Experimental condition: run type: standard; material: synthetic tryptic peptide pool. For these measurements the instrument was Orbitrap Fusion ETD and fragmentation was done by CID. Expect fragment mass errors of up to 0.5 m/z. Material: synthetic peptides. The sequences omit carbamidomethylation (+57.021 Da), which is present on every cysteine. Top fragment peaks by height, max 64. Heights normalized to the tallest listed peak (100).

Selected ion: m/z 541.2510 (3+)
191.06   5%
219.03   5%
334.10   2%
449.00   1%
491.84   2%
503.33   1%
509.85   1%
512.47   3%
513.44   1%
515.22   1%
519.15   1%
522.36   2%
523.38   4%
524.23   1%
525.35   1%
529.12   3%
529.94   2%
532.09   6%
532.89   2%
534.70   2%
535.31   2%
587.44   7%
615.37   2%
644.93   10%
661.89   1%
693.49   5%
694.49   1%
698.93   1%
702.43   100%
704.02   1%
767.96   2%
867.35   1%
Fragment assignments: 587.44 is y11^2+, 644.93 is y12^2+, 702.43 is y13^2+, 512.47 is y14^3+, 219.03 is b2, 534.70 is y10-H2O^2+, 693.49 is y13-H2O^2+, 191.06 is a2
Best candidate: SMDDSGKASQEEPLK
Probability: 0.90
PTMs: none; Mass error: +0.6 ppm; Share of listed intensity explained: 76%; Bonds covered: 4 of 14; Peptide ends: one end was not made by the enzyme; Residues the ladder does not order: S5-K15